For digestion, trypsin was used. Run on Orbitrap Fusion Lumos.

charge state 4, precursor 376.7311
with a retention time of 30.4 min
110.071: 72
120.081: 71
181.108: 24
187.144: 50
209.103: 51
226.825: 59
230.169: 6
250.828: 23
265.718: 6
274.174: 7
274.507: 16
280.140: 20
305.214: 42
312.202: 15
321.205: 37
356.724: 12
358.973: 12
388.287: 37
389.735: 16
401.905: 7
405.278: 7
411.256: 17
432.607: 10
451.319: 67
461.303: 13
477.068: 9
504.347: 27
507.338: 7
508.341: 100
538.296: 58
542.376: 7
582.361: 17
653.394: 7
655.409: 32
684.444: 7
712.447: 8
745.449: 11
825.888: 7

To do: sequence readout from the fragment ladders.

A precursor at m/z 376.7311 with charge 4+ means a neutral mass of 1502.895 Da.

y fragments, read from the C-terminus, starting with one water and one proton (19.018):
y1 451.319: +432.301 = K(+304.21)
y2 508.341: +57.022 = G
y3 655.409: +147.068 = F
Delta (MH+ - last y): 848.49 = an open gap

b series from the N-terminal end, starting value H+ (1.007):
b2 209.103: +208.096 = a gap that fits A + H (order open)
b3 280.140: +71.037 = A
b4 712.447: +432.307 = K(+304.21)

b 712.447 plus y 655.409 differs from the neutral mass plus two protons by 137.05 = H

Reading, N- to C-terminus: <gap 208.096>AK(tmtpro)HFGK(tmtpro) (unresolved stretches are given as masses).

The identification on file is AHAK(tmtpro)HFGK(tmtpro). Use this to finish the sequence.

Gap 208.096 -> AH (208.096)
Peptide mass: 1502.897 Da (calculated).

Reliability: confident
Peak assignments: y_1 at 451.319, y_2 at 508.341, y_3 at 655.409, y_6^3 at 432.607, y_7^4 at 358.973, b_2 at 209.103, b_3 at 280.140, b_4 at 712.447, b_4^2 at 356.724, a_2 at 181.108, a_4 at 684.444, int(AK(tmtpro)) at 504.347, imm. H at 110.071, imm. F at 120.081, intact tag at 305.214